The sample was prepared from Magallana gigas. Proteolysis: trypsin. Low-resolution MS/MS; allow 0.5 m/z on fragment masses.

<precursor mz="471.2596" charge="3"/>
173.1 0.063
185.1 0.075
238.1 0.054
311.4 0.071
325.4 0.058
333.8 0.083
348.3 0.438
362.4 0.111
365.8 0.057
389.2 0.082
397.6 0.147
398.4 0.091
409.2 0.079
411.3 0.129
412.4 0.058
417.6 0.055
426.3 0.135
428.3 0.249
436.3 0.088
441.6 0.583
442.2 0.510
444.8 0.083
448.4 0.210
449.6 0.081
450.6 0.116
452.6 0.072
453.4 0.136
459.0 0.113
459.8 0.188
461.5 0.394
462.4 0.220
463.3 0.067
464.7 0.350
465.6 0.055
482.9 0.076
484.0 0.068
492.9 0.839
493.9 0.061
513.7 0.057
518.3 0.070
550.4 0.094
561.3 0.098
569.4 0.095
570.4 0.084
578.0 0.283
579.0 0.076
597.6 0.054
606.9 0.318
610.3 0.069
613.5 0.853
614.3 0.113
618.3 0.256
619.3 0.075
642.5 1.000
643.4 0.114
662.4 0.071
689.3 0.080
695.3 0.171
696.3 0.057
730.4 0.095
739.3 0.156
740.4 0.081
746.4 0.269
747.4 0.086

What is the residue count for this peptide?
It contains 14 residues.

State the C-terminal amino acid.
Arginine (R).

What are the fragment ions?
y4 448.4, y5 +L 561.3, y6 +G 618.3, y7 +A 689.3, y8 +G 746.4, y9 2+ +H 442.2, y10 2+ +T 492.9, y11 2+ +D 550.4, y12 2+ +L 606.9, y13 2+ +A 642.5, b4 428.3, b6 2+ +TH 333.8, b7 2+ +G 362.4, b8 2+ +A 397.6, b9 2+ +G 426.3, b10 2+ +L 482.9, b4-NH3 411.3, y8 M+1 747.4

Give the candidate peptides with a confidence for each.
#1 KALDTHGAGLSSVR - 99%

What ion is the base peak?
m/z 642.5 is identified as y13 2+, representing the last 13 residues (ALDTHGAGLSSVR), charge 2+.